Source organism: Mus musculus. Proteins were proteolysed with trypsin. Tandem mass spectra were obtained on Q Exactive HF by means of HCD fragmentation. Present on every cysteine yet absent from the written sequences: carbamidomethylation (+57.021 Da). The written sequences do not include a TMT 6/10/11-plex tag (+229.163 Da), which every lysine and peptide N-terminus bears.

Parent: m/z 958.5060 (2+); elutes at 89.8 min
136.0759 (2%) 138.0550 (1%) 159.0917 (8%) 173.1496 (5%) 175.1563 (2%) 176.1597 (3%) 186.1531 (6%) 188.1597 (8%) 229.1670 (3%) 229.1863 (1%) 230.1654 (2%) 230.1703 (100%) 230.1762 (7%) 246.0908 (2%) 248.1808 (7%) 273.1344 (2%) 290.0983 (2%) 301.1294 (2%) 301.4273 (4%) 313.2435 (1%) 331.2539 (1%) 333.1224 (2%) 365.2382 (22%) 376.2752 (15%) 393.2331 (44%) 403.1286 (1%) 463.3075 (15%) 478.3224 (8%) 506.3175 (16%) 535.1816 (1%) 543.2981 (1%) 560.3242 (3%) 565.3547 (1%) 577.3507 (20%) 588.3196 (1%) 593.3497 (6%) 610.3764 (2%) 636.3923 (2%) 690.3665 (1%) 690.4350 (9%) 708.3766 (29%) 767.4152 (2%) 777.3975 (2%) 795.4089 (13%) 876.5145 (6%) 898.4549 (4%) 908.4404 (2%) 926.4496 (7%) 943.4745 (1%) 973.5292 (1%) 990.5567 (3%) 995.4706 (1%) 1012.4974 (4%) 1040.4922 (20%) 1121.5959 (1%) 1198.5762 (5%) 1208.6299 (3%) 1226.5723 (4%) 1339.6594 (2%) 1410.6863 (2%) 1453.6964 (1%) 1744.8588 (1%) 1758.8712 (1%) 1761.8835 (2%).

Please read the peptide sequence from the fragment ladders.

For the precursor at m/z 958.5060 in charge state 2+, the neutral mass is 1914.997 Da.

y ions in order from the C-terminus, measured from water plus a proton (19.018):
y1 376.2752: +357.2574 = K(+229.16)
y2 463.3075: +87.0323 = S
y3 577.3507: +114.0432 = N
y4 690.4350: +113.0843 = L/I
y5 876.5145: +186.0795 = W
y6 990.5567: +114.0422 = N
y7 1121.5959: +131.0392 = M
y8 1208.6299: +87.0340 = S
y10 1410.6863: +202.0564 = maybe D + S; order not shown
From: last y ion; to: whole peptide (MH+); difference: 505.32 = maybe L/I + Y, after taking off the terminal +229.16; order not shown

b ions: N-terminus first, starting mass one proton (1.007):
b1 393.2331: +392.2258 = Y with the terminal +229.16
b2 506.3175: +113.0844 = L/I
b3 593.3497: +87.0322 = S
b4 708.3766: +115.0269 = D
b5 795.4089: +87.0323 = S
b6 926.4496: +131.0407 = M
b7 1040.4922: +114.0426 = N
b8 1226.5723: +186.0801 = W
b9 1339.6594: +113.0871 = L/I
b10 1453.6964: +114.0370 = N
Whole peptide (MH+, less water) minus the last b ion: 444.30 = maybe K(+229.16) + S; order not shown

The matching peptide is YISDSMNWLNSK; 1914.992 Da is its calculated mass. Telling L from I takes more than these masses.

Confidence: confident
Annotated peaks: imm(Y) at 136.0759, imm(W) at 159.0917, tag ion at 230.1703, int. MN at 246.0908, int. NW-CO at 273.1344, int. SDS at 290.0983, int. NW at 301.1294, int. SMN at 333.1224, a1 at 365.2382, y1 at 376.2752, b1 at 393.2331, y2 at 463.3075, a2 at 478.3224, b2 at 506.3175, y3-NH3 at 560.3242, a3 at 565.3547, y3 at 577.3507, b3 at 593.3497, b4-H2O at 690.3665, y4 at 690.4350, b4 at 708.3766, a5 at 767.4152, b5-H2O at 777.3975, b5 at 795.4089, y5 at 876.5145, a6 at 898.4549, b6-H2O at 908.4404, b6 at 926.4496, y6-NH3 at 973.5292, y6 at 990.5567, a7 at 1012.4974, b7 at 1040.4922, y7 at 1121.5959, a8 at 1198.5762, y8 at 1208.6299, b8 at 1226.5723, b9 at 1339.6594, y10 at 1410.6863, b10 at 1453.6964